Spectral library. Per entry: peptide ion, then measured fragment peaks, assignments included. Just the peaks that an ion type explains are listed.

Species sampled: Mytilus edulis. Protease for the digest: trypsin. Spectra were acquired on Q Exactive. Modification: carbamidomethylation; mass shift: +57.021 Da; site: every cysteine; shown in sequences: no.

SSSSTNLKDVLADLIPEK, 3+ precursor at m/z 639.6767
147.076 13 a2
147.112 14 y1
157.060 6 b2-H2O
157.133 2 internal-LA-CO
175.071 10 b2
185.128 1 internal-LA
187.107 1 y3++
199.107 9 internal-PE-CO
201.123 4 internal-DL-CO
216.097 4 internal-TN
227.102 15 internal-PE
229.117 3 internal-DL
244.092 6 b3-H2O
244.129 1 internal-KD
258.144 7 y2-H2O
276.155 7 y2
300.155 10 internal-LAD
355.197 5 y3-H2O
373.207 100 y3
390.162 1 internal-SSTN
413.239 4 internal-LADL
486.287 7 y4
599.375 6 y5
677.307 2 b7
714.396 11 y6
785.440 18 y7
871.977 3 y16++
898.519 4 y8
920.427 13 b9
991.500 1 a10
1019.500 10 b10
1112.621 5 y10
1240.705 3 y11
Estimated confidence: 99%